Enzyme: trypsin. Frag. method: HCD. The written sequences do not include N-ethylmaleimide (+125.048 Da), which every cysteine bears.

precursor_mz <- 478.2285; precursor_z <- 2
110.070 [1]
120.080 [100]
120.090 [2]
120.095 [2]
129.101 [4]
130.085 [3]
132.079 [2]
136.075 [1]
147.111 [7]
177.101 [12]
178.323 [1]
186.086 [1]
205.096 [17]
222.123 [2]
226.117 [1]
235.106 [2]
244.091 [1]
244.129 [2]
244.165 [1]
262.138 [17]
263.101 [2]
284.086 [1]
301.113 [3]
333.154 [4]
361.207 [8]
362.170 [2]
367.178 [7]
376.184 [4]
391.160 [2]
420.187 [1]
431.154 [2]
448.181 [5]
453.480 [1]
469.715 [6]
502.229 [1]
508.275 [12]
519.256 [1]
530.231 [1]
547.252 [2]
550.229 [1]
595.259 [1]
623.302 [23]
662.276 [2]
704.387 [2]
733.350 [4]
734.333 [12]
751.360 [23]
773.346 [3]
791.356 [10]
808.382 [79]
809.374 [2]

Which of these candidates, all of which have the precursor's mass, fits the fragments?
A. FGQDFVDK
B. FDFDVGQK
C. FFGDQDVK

FGQDFVDK, choice A.

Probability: 0.99
Explained peaks:
  120.080 Imm-F
  129.101 y1-H2O
  130.085 y1-NH3
  147.111 y1
  177.101 a2
  186.086 int GQ
  205.096 b2
  235.106 int DF-CO
  244.091 int QD
  244.129 y2-H2O
  262.138 y2
  263.101 int DF
  301.113 int GQD
  333.154 b3
  361.207 y3
  362.170 int DFV
  367.178 y6-H2O^2
  376.184 y6^2
  391.160 int QDF
  420.187 a4
  431.154 b4-NH3
  448.181 b4
  469.715 parent-NH3^2
  508.275 y4
  623.302 y5
  733.350 y6-H2O
  734.333 y6-NH3
  751.360 y6
  791.356 y7-NH3
  808.382 y7